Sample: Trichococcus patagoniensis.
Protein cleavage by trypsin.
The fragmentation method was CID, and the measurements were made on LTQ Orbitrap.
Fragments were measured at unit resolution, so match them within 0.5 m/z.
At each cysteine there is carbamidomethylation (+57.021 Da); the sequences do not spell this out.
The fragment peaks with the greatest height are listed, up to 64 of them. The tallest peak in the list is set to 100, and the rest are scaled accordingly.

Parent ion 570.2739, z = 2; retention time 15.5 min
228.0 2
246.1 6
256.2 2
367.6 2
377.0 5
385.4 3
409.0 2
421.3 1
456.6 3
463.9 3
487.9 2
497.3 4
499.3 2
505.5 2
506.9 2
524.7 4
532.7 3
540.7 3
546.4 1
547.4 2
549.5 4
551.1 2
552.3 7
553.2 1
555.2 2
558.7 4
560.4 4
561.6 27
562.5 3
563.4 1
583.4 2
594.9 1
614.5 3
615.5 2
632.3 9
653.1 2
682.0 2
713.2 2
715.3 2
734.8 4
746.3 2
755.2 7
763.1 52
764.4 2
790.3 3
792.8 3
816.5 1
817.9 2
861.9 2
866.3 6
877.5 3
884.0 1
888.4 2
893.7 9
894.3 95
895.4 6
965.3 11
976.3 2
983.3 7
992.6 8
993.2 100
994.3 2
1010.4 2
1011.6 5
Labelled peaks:
m/z 246.1: y2
m/z 377.0: y3
m/z 755.2: y6
m/z 983.3: y8
m/z 256.2: b2
m/z 632.3: b5
m/z 763.1: b6
m/z 894.3: b7
m/z 993.2: b8
m/z 746.3: b6-NH3
m/z 976.3: b8-NH3
m/z 965.3: y8-H2O or a8
m/z 895.4: b7 M+1
m/z 994.3: b8 M+1
Ranking:
- RVECSMMVK - 0.99
PTMs: only the fixed ones
Mass error: +3.1 ppm
Explained intensity: 65%
Bond coverage: 7 of 8
Source protein: Radical SAM core domain-containing protein (C8U37_1309, A0A2T5I8U1)
Position in protein: 452-460
Taxon: Trichococcus patagoniensis
Observed mass: 1138.533 Da